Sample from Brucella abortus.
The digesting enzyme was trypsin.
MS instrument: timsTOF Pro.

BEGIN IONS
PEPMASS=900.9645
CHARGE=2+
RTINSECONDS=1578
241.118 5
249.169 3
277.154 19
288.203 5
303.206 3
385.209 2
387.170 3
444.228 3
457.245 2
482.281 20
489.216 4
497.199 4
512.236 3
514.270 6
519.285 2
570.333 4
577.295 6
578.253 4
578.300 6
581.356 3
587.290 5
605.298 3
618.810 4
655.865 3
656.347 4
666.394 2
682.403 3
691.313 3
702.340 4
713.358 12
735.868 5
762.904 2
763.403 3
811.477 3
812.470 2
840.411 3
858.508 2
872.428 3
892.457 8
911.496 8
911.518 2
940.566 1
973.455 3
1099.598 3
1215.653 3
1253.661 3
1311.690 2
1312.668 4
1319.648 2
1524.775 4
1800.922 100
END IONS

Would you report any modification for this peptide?
No, none.

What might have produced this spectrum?
LYVDGGPSTTQTVGHLR (99%)

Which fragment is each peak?
mz,ion
277.154,b2
288.203,y2
482.281,y4
577.295,a6
581.356,y5
587.290,b6-H2O
605.298,b6
618.810,y12-NH3^2
682.403,y6
702.340,b7
713.358,y14^2
762.904,y15^2
763.403,y15^2+i
872.428,b9-H2O
892.457,p-NH3^2
911.496,y8
973.455,b10-H2O
1099.598,y10
1253.661,y12
1319.648,b13
1524.775,y15
1800.922,p

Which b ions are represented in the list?
b2, b6, b7 and b13.